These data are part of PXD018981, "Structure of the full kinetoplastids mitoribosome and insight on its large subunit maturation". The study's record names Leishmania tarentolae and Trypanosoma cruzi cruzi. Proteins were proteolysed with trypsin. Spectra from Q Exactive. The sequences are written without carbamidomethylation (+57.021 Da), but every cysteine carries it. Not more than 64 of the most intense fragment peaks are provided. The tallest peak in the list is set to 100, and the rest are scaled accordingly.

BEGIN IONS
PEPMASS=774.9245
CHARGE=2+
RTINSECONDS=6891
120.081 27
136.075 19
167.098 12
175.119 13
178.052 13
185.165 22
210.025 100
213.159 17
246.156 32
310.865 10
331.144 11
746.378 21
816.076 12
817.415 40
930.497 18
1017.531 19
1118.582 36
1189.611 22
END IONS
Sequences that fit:
#1 VLFATSIAGQSLDAR | 99%
Modified residues: none | Formula: C68H113N19O22 | Intensity explained: 60% | Cleavages seen: 9 of 14 | Order taken from the database: V1-L2, G9-D13
Fragment assignments: y1 (175.119) | y2 (246.156) | y7 (746.378) | y8 (817.415) | y9 (930.497) | y10 (1017.531) | y11 (1118.582) | y12 (1189.611) | b2 (213.159) | a2 (185.165) | imm F (120.081)